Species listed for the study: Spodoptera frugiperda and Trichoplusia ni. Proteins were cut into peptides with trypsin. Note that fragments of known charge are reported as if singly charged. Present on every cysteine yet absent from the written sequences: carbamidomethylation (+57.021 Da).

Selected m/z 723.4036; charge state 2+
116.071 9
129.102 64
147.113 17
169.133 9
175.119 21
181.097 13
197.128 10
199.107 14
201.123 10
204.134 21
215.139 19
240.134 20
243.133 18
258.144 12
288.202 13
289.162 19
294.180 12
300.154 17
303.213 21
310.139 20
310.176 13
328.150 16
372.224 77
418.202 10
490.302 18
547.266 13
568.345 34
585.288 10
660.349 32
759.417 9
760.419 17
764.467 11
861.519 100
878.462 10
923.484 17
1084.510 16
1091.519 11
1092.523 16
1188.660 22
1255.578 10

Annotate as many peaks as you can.
147.113 (y1 +K) | 204.134 (y2 +G) | 372.224 (y4 +PA) | 568.345 (y6 +PV) | 764.467 (y8 +PV) | 861.519 (y9 +P) | 1188.660 (y12 +PTE) | 258.144 (b2 +KE) | 585.288 (b5 +PTE) | 878.462 (b8 +PPV) | 129.102 (y1-18) | 240.134 (b2-18) | 169.133 (int(PV-28)) | 181.097 (int(PT-18)) | 197.128 (int(PV)) | 199.107 (int(PT)) | 294.180 (int(PPV)) | 310.139 (int(EPT-18)) | 328.150 (int(EPT)) | 490.302 (int(PPVPV))

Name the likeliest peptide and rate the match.
KEPTEPPVPVPAGK - 0.99